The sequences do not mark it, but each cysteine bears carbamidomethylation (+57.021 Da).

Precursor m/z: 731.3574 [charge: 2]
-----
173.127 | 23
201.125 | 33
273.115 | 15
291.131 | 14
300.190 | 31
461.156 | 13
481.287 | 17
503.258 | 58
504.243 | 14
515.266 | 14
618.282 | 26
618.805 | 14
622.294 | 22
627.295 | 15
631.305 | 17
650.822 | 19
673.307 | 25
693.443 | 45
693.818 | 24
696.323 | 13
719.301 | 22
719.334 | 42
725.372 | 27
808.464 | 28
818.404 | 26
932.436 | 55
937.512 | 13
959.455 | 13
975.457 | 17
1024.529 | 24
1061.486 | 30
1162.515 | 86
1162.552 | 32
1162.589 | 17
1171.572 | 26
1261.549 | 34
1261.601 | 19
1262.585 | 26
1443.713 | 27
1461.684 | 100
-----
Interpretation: TVVTENVTDPDGSK (prob. 0.99)
Modifications: none | Theoretical neutral mass: 1460.6995 Da | Mass error: +0.5 ppm | Intensity explained: 49% | Observed mass: 1460.700 Da | Order taken from the database: T1-V2, P10-D11, G12-K14
Peak identities: 173.127 (a2) | 201.125 (b2) | 300.190 (b3) | 503.258 (y5) | 618.282 (y6) | 622.294 (y12-H2O++) | 627.295 (b6-NH3) | 631.305 (y12++) | 719.334 (y7) | 725.372 (b7-H2O) | 818.404 (y8) | 932.436 (y9) | 959.455 (b9) | 1061.486 (y10) | 1162.515 (y11) | 1171.572 (b11) | 1261.601 (y12)

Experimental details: This sample is of Fasciola hepatica origin. Extracellular vesicles from 5 h adult worm excretory-secretory culture, concentrated by gravity flow dialysis (1000 kDa) and 0.2 µm filtered; in-solution trypsin digestion, C18 stage tip, nanoLC-ESI-MS/MS on Orbitrap Fusion, Mascot/Scaffold search. Sample details: material: extracellular vesicles from excretory-secretory products; time: adult stage, 5 h culture; extract: gravity flow dialysis isolation. Digestion protease: trypsin.